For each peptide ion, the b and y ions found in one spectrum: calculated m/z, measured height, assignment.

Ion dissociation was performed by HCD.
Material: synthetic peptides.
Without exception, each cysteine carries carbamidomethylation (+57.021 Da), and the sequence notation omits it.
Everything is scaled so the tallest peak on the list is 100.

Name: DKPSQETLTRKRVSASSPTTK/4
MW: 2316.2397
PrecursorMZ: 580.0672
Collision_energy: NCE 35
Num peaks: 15
147.113 11 y1
244.129 5 b2
248.160 6 y2
343.161 1 b6(2+)
446.261 1 y4
517.285 1 y10(2+)
544.985 2 y15(3+)
581.333 1 y11(2+)
624.669 1 b17(3+)
630.685 3 y17(3+)
659.696 10 y18(3+)
692.047 100 y19(3+)
881.495 1 y16(2+)
892.984 1 b16(2+)
989.040 1 y18(2+)

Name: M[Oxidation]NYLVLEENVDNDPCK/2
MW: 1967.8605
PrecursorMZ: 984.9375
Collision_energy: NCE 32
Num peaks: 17
147.113 2 y1
262.086 52 b2
307.143 7 y2
404.196 65 y3
425.149 100 b3
519.223 7 y4
538.233 28 b4
633.266 19 y5
637.301 10 b5
748.293 19 y6
847.361 9 y7
961.404 11 y8
1090.447 14 y9
1219.490 22 y10
1332.574 35 y11
1431.642 19 y12
1544.726 10 y13

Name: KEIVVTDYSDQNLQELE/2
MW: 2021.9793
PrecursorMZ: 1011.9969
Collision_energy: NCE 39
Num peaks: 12
148.060 100 y1
258.145 61 b2
261.145 79 y2
371.229 63 b3
470.297 87 b4
569.366 65 b5
670.413 16 b6
785.440 32 b7
948.504 10 b8
1035.536 5 b9
1150.563 8 b10
1278.621 5 b11

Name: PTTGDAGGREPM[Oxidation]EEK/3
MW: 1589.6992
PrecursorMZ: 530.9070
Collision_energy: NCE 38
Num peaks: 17
147.113 85 y1
199.108 73 b2
203.103 33 y3(2+)
276.155 67 y2
405.198 13 y3
471.717 14 b10(2+)
472.204 20 b5
520.244 9 b11(2+)
524.740 10 y9(2+)
560.259 80 y10(2+)
646.283 40 y12(2+)
649.286 28 y5
696.807 100 y13(2+)
747.330 84 y14(2+)
1048.473 14 y9
1119.510 14 y10
1291.558 17 y12

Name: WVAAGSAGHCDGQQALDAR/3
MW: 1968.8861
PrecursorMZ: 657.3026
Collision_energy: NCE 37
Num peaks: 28
175.119 14 y1
246.156 100 y2
286.155 21 b2
357.192 8 b3
361.183 11 y3
474.267 6 y4
485.251 1 b5
545.304 11 y5
635.783 16 y11(2+)
664.294 8 y12(2+)
673.363 9 y6
699.813 6 y13(2+)
713.302 1 b14(2+)
743.329 4 y14(2+)
771.839 9 y15(2+)
801.421 3 y7
807.358 7 y16(2+)
842.876 15 y17(2+)
858.443 27 y8
892.411 3 y18(2+)
973.470 19 y9
1112.458 1 b11
1133.500 34 y10
1270.559 6 y11
1297.538 2 b13
1327.581 8 y12
1398.618 2 y13
1542.671 1 y15

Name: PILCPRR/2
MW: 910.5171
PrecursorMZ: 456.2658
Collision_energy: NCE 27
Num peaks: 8
175.119 100 y1
211.144 66 b2
324.228 19 b3
351.197 29 y5(2+)
407.739 41 y6(2+)
428.273 18 y3
701.388 41 y5
737.413 14 b6

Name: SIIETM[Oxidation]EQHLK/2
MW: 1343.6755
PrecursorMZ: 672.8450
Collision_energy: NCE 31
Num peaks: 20
147.113 19 y1
201.123 100 b2
260.197 14 y2
314.207 29 b3
397.256 23 y3
401.200 4 y6(2+)
443.250 20 b4
451.724 24 y7(2+)
516.245 15 y8(2+)
525.314 12 y4
544.298 3 b5
572.787 66 y9(2+)
629.329 4 y10(2+)
654.357 18 y5
801.392 28 y6
902.440 67 y7
1031.483 82 y8
1085.493 6 b9
1144.567 64 y9
1198.577 5 b10

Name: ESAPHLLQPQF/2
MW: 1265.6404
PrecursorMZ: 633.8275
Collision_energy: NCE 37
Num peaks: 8
166.086 100 y1
217.082 7 b2
294.145 12 y2
391.198 26 y3
522.231 18 b5
635.315 34 b6
748.399 53 b7
876.457 20 b8

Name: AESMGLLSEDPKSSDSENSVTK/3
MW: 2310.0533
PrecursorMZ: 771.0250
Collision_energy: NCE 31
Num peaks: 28
147.113 15 y1
201.087 78 b2
248.160 29 y2
288.119 50 b3
347.229 5 y3
434.261 5 y4
476.181 4 b5
548.304 5 y5
591.286 9 y11(2+)
639.812 100 y12(2+)
677.346 3 y6
697.326 5 y13(2+)
764.378 16 y7
774.348 4 b15(2+)
805.363 65 y15(2+)
861.905 70 y16(2+)
879.405 7 y8
918.447 20 y17(2+)
946.958 99 y18(2+)
966.437 13 y9
1012.478 27 y19(2+)
1033.451 3 b10
1053.469 30 y10
1055.994 72 y20(2+)
1181.564 4 y11
1278.617 50 y12
1393.644 5 y13
1609.719 4 y15

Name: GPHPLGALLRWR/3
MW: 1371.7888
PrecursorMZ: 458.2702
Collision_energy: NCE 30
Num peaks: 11
155.081 2 b2
175.119 2 y1
292.140 10 b3
436.267 3 y7(2+)
492.809 5 y8(2+)
541.335 100 y9(2+)
609.865 12 y10(2+)
630.336 1 b7
743.420 1 b8
871.526 1 y7
984.610 1 y8

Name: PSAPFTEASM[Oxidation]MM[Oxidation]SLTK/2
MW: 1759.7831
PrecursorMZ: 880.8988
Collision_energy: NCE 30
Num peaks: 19
147.113 28 y1
185.092 57 b2
248.160 51 y2
256.129 100 b3
353.182 12 b4
361.245 9 y3
448.277 35 y4
500.250 10 b5
595.312 11 y5
726.352 20 y6
730.341 8 b7
753.338 43 y13(2+)
788.856 9 y14(2+)
960.420 48 y8
1031.457 56 y9
1160.500 31 y10
1261.547 43 y11
1408.616 11 y12
1505.668 36 y13

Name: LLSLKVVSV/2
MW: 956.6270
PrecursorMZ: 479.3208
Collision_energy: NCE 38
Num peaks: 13
118.086 79 y1
205.118 98 y2
227.175 100 b2
266.179 5 y5(2+)
304.187 4 y3
314.207 32 b3
531.350 39 y5
555.386 13 b5
644.434 11 y6
654.455 21 b6
731.466 21 y7
753.523 6 b7
844.550 12 y8